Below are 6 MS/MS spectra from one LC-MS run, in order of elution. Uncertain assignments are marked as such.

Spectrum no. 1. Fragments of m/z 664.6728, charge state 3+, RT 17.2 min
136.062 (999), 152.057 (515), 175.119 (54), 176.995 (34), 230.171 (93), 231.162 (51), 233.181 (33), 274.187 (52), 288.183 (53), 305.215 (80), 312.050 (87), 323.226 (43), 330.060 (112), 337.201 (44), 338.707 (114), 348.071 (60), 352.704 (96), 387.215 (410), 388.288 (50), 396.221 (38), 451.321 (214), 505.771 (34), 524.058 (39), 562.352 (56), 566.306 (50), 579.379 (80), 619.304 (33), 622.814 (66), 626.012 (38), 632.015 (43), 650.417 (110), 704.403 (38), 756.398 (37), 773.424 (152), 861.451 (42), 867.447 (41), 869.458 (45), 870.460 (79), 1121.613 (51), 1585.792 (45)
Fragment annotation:
b1^2 231.16
b2^2 288.18
intact tag 305.22
b3^2 352.70
b4-H3PO4^2 387.22
y1 451.32
y2-NH3 562.35
y2 579.38
b9-H3PO4^2 622.81
p-H3PO4^3 632.02
y3 650.42
b3 704.40
b4-H3PO4 773.42
y8 1121.61
Peptide call: (tmtpro)-RNES(ph)PGTSEAQK(tmtpro) (99%)

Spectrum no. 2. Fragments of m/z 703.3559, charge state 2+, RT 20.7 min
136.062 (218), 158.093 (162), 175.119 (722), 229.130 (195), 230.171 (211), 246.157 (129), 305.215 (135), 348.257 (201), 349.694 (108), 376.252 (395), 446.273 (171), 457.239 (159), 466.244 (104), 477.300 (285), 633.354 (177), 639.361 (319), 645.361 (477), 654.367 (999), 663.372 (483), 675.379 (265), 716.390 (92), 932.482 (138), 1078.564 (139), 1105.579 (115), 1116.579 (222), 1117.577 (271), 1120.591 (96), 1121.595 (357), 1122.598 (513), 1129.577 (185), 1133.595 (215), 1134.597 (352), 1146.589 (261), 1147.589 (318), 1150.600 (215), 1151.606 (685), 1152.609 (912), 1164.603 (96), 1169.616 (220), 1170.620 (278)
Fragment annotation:
y1-NH3 158.09
y1 175.12
y2-NH3 229.13
y2 246.16
intact tag 305.22
a1 348.26
b1 376.25
y4 446.27
b2 477.30
b4-H3PO4 633.35
p-H3PO4^2 654.37
y6 675.38
y9-H3PO4 932.48
Peptide call: (tmtpro)-ATSS(ph)TQSLAR (75%); or (tmtpro)-ATS(ph)STQSLAR (25%)

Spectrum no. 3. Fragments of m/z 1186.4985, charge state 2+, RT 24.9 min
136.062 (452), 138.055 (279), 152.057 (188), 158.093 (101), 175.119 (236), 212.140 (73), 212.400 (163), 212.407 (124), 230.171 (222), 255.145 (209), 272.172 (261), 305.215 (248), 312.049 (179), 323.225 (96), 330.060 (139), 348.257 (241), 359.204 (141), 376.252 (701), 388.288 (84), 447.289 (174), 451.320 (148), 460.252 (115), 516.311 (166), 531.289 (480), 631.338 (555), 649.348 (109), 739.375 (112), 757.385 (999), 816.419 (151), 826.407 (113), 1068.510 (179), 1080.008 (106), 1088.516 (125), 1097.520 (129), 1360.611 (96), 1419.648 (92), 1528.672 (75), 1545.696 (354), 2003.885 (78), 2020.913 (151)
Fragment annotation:
y1-NH3 158.09
y1 175.12
y2-NH3 255.15
y2 272.17
intact tag 305.22
a1 348.26
y3 359.20
b1 376.25
b2 447.29
y4 460.25
b3-H3PO4 516.31
y5 531.29
b4-H3PO4 631.34
y7-H2O 739.38
y7 757.39
b6-H3PO4 816.42
y8-H3PO4 826.41
y10-H3PO4 1068.51
y12-H3PO4 1360.61
y14-H3PO4 1545.70
Peptide call: (tmtpro)-AAS(ph)DGQYENQS(ph)PEATSPR (99%)

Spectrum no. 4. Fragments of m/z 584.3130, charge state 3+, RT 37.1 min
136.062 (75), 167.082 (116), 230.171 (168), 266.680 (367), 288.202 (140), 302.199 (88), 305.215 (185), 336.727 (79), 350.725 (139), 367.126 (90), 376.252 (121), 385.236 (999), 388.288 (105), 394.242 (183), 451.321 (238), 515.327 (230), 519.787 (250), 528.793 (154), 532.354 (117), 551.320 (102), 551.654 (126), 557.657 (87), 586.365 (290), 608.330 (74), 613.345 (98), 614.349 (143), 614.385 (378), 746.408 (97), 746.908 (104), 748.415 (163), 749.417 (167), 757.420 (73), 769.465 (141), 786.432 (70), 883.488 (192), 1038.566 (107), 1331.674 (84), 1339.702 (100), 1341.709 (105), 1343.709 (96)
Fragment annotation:
b2^2 266.68
b3^2 302.20
intact tag 305.22
b4^2 350.73
b1 376.25
b5-H3PO4^2 385.24
y1 451.32
b2-NH3 515.33
b8-H3PO4^2 519.79
b2 532.35
p-H3PO4^3 551.32
p-H3PO4^3 isotope 551.65
b3-NH3 586.37
y2 614.39
b5-H3PO4 769.47
y4 786.43
y5 883.49
b8-H3PO4 1038.57
Peptide call: (tmtpro)-ARAPS(ph)PGDYK(tmtpro) as its M+1 isotope (90%)

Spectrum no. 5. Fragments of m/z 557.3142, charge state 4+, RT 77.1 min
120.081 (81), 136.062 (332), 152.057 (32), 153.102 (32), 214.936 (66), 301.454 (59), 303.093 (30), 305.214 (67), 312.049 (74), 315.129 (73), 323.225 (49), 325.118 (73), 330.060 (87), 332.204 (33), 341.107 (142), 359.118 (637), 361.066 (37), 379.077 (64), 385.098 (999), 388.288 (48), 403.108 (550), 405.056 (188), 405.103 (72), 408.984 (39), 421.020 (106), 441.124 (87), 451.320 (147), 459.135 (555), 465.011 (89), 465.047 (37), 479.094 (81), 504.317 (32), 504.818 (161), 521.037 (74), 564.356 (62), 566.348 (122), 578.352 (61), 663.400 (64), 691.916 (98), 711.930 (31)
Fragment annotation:
imm. F 120.08
intact tag 305.21
y3^2 332.20
y1 451.32
b6^2 504.82
y2 566.35
b7^2 578.35
y3 663.40
b9^2 691.92
Peptide call: (tmtpro)-SLLRPHFLNT(ph)PDK(tmtpro) (90%)

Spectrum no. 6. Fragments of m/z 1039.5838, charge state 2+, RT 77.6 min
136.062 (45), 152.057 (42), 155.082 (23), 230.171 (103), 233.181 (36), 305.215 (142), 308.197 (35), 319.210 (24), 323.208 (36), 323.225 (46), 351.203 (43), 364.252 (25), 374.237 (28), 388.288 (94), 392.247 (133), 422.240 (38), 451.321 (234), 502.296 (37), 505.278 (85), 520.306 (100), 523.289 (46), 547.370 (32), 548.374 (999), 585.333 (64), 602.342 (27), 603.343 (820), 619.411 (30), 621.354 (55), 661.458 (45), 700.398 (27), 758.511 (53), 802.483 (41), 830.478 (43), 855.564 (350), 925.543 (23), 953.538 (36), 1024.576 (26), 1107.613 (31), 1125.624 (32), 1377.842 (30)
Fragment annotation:
int(PG) 155.08
intact tag 305.22
int(PPI) 308.20
int(PPGV) 351.20
a1 364.25
b1 392.25
int(PPGVA) 422.24
y1 451.32
b2-H2O 502.30
b2 520.31
int(PPGVAT) 523.29
y2 548.37
b3-H3PO4 603.34
y3 661.46
b4-H3PO4 700.40
y4 758.51
y5 855.56
b7-H3PO4 953.54
b8-H3PO4 1024.58
b9-H3PO4 1125.62
y11 1377.84
Peptide call: (tmtpro)-SQT(ph)PPGVATPPIPK(tmtpro) (60%); or (tmtpro)-SQTPPGVAT(ph)PPIPK(tmtpro) (40%)

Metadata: The sample derives from Mus musculus. The study looks for mechanisms of therapeutic escape in CRLF2-rearranged Ph-like acute lymphoblastic leukemia patient-derived xenografts treated in vivo with the JAK inhibitor ruxolitinib. Leukemia cells harvested at five treatment timepoints from two xenograft models were combined in one TMT16 phosphoproteomics pool. The pool was fractionated, and each run is one fraction. Recorded for this sample: run type: fraction series; material: leukemia cells from xenograft; health: CRLF2-rearranged Ph-like B-cell acute lymphoblastic leukemia; treatment: ruxolitinib in vivo; extract: TiO2 phosphopeptide enrichment; mixed channels: ruxolitinib 0, 3, 7, 28, 56 days in two xenograft models; fraction: 3. The peptides result from digestion with trypsin. The instrument was Q Exactive HF, and the fragmentation method was HCD.